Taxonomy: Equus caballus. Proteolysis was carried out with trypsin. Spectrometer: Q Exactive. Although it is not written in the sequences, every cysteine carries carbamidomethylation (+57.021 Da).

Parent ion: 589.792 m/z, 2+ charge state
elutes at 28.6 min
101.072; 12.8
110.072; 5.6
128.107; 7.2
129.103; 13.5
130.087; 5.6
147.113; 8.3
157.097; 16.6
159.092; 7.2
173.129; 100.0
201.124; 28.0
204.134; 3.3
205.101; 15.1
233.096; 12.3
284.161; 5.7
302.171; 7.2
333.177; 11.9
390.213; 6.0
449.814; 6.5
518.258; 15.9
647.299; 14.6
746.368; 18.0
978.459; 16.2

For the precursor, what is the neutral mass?
A neutral mass of 1177.569 Da follows from (m/z − 1.00728) × 2.

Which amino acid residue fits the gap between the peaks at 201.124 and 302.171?
The separation is 101.047, consistent with threonine (T) at residue mass 101.048.

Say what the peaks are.
  101.07 immonium Q
  129.10 y1-H2O
  130.09 y1-NH3
  147.11 y1
  173.13 a2
  201.12 b2
  205.10 int TM-CO
  233.10 int TM
  284.16 b3-H2O
  302.17 b3
  333.18 y3
  518.26 y5
  647.30 y6
  746.37 y7
  978.46 y9

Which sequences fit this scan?
TVTMVEGQGEK
Posterior probability: 99%